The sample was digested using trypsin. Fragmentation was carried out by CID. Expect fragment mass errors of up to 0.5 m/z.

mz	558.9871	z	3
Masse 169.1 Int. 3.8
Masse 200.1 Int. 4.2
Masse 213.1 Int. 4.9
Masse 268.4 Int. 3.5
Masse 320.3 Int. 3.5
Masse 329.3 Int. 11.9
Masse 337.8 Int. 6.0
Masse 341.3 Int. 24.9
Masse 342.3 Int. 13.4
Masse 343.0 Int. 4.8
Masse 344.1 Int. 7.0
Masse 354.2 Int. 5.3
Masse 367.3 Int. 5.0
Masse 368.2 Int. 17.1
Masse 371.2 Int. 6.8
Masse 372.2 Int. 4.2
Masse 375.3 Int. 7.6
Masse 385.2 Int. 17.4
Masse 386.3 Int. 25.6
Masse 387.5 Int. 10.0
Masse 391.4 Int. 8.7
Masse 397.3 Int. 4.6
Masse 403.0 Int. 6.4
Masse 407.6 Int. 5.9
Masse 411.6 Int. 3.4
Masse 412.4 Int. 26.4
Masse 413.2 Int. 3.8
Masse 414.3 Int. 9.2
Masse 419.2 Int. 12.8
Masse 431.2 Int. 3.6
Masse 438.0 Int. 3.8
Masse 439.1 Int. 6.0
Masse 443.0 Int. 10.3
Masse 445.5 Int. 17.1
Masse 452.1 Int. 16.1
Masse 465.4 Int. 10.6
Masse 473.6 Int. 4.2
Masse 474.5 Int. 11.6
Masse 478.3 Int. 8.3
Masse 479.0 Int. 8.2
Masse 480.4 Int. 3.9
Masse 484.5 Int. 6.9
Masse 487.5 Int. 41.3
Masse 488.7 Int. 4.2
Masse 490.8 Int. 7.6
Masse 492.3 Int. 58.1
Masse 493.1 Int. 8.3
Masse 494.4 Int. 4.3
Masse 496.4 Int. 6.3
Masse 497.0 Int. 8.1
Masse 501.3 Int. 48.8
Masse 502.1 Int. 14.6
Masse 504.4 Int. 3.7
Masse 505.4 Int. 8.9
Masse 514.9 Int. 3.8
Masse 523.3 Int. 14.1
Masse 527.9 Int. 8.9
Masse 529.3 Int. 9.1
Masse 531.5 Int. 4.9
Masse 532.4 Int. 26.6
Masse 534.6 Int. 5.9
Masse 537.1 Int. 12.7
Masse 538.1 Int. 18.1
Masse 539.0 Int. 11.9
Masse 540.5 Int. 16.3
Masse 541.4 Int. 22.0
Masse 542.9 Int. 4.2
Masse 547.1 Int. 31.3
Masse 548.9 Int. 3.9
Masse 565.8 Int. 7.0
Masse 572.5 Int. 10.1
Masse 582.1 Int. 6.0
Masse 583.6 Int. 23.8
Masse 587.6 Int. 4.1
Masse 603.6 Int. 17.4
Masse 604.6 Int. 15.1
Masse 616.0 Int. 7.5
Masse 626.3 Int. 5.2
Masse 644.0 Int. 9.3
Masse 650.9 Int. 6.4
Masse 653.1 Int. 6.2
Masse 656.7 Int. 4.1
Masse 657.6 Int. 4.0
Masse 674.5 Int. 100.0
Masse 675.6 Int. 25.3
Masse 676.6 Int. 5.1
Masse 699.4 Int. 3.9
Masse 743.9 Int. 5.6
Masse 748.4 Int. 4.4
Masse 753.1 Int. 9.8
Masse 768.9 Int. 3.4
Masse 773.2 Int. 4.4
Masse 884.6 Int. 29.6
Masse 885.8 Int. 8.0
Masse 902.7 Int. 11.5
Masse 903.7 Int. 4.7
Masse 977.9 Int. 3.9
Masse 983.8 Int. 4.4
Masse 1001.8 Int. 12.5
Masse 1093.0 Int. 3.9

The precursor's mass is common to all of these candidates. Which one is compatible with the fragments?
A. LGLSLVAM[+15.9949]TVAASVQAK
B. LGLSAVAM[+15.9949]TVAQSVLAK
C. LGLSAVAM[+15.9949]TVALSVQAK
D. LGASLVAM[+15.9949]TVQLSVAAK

Best fit: A

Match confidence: confident, 99%
Peak identities:
y4+: 445.5
y5+: 532.4
y6+: 603.6
y7+: 674.5
y9++: 438.0
y11++: 547.1
y13++: 653.1
y15++: 753.1
b5+: 484.5
b6+: 583.6
b9+: 902.7
b9++: 452.1
b10+: 1001.8
b10++: 501.3
b11++: 537.1
b12++: 572.5
b9-H2O+: 884.6
b9-H2O++: 443.0
b10-H2O++: 492.3
y7+ isotope: 675.6
b9-H2O+ isotope: 885.8
b9+ isotope: 903.7